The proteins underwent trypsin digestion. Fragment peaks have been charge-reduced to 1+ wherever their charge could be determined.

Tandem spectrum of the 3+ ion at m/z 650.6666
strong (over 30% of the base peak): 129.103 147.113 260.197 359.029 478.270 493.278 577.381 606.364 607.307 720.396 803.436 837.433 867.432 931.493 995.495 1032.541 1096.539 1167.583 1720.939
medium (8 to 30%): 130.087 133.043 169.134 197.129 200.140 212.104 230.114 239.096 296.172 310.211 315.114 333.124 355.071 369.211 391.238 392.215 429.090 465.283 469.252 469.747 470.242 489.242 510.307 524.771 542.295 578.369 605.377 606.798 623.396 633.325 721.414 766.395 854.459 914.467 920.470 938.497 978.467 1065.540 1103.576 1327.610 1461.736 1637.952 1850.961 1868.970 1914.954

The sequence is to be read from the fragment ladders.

In neutral form, the 3+ precursor at m/z 650.6666 has a mass of 1948.978 Da.

y ions, from the C-terminus, starting at water plus a proton (19.018):
y1 147.113: +128.095 = K
y2 260.197: +113.084 = L/I
y3 391.238: +131.041 = M
y4 478.270: +87.032 = S
y5 607.307: +129.037 = E
y6 720.396: +113.089 = L/I
y7 867.432: +147.036 = M(+15.99)
y8 995.495: +128.063 = Q
y9 1096.539: +101.044 = T
y10 1167.583: +71.044 = A
y11 1327.610: +160.027 = C(+57.02)
The last y ion falls 622.38 short of MH+, which corresponds to a gap, not read here

Reading from the N-terminal end, the b series starts at a proton (1.007):
b ion 510.307: +509.300 = a gap, not read here
b ion 623.396: +113.089 = L/I
b ion 854.459: +231.063 = a mass that would fit A + C(+57.02)

From these steps alone: <gap 509.300>LC(+57.02)ATQM(+15.99)LESMLK. L stands for leucine or isoleucine, which have the same mass.

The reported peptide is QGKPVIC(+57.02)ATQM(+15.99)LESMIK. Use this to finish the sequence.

Gap 509.300 -> QGKPV (509.296)
Whole peptide: calculated 1948.978 Da, measured 1948.978.

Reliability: 99%
Assignments: y7 867.43 | y6 720.40 | y4 478.27 | y9 1096.54 | y5 607.31 | y7-CH4SO 803.44 | y8 995.50 | b6-NH3 606.36 | y1-H2O 129.10 | y1 147.11 | y9-CH4SO 1032.54 | y2 260.20 | b5-NH3 493.28 | y8-CH4SO 931.49 | y10 1167.58 | b8-NH3 837.43 | y10-CH4SO 1103.58 | immonium C(cam) 133.04 | y8-NH3 978.47 | b6 623.40 | b7-NH3 766.40 | y8-H2O(2+) 489.24 | y11 1327.61 | y1-NH3 130.09 | internal PV 197.13 | b5 510.31 | internal PV-CO 169.13 | b3-H2O 296.17 | b8 854.46 | y3 391.24 | b9-H2O(2+) 469.25 | b6-H2O 605.38 | internal TQ-H2O 212.10 | internal PVI 310.21 | internal TQ 230.11 | b9-NH3(2+) 469.75 | internal PVIC(+57.02) 470.24 | b10-H2O 1065.54 | b11-H2O(2+) 606.80 | b7(2+) 392.22 | internal C(+57.02)AT-H2O 315.11 | internal C(+57.02)AT 333.12